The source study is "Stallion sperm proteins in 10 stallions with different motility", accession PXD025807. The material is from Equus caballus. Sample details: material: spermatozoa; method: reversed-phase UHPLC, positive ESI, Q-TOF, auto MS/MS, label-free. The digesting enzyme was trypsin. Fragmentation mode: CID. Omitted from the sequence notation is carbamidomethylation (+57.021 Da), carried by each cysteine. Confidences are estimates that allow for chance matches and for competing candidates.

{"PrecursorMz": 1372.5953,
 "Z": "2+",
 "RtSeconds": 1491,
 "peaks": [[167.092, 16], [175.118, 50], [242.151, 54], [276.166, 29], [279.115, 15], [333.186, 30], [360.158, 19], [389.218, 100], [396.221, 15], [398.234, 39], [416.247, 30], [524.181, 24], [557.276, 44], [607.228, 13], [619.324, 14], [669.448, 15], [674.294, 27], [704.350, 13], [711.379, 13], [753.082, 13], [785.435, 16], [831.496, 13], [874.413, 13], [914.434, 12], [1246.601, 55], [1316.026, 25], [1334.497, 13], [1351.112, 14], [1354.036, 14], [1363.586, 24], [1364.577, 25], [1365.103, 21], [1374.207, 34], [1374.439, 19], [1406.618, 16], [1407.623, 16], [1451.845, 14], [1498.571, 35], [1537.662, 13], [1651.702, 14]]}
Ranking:
* LQFMVQGCENMCPSMNLFSHGTR [99%]
Molecular formula: C114H178N34O35S5
Calculated monoisotopic mass: 2743.1797 Da
Precursor error: -1.3 ppm
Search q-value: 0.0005
Taxon: Equus caballus
Measured neutral mass: 2743.176 Da
Residues whose order the peaks leave open: L1-Q2, M4-V5, Q6-E9, P13-L17, S19-H20
Fragment assignments: 175.118 is y1; 276.166 is y2; 333.186 is y3; 557.276 is y5; 704.350 is y6; 1246.601 is y11; 1406.618 is y12; 1537.662 is y13; 1651.702 is y14; 242.151 is b2; 389.218 is b3; 619.324 is b5; 1498.571 is b12; 914.434 is y8-NH3; 1363.586 is prec-H2O++; 279.115 is int FM; 1407.623 is y12 M+1